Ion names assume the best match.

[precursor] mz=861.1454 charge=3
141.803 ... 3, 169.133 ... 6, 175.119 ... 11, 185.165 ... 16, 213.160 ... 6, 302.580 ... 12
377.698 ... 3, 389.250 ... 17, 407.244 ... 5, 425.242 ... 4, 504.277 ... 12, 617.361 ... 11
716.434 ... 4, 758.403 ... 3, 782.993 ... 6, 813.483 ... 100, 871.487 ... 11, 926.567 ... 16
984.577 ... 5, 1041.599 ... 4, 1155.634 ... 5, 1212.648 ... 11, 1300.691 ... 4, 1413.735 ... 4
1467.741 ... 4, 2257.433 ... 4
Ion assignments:
175.12,y1 +R
389.25,y3 +LT
504.28,y4 +D
617.36,y5 +I
716.43,y6 +V
813.48,y7 +P
407.24,y7++
926.57,y8 +L
1041.60,y9 +D
1155.63,y10 +N
1212.65,y11 +G
1413.74,y13 +NS
213.16,b2 +LV
758.40,b8
871.49,b9 +L
984.58,b10 +L
1467.74,y14-NH3
185.17,a2
425.24,internal-DLPV
Candidate peptides:
#1 LVGVSTSNLLIANSGNDLPVIDLTR (0.99)
Mods: none
Monoisotopic mass: 2580.4123 Da
Mass error: +0.8 ppm
Intensity explained: 87%
Bond coverage: 15 of 24
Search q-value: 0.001
Protein: Uncharacterized protein At2g17340 family (KK1_000935, A0A151SIY8)
Precursor neutral mass: 2580.414 Da
Peptide ends: one end was not made by the enzyme
Residues whose order the peaks leave open: L1-V2, G3-N8, I11-A12, N13-S14, L23-T24

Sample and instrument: The origin of the sample is Cajanus cajan. Recorded for this sample: material: leaf. The peptides result from digestion with trypsin. These spectra were measured on Q Exactive HF.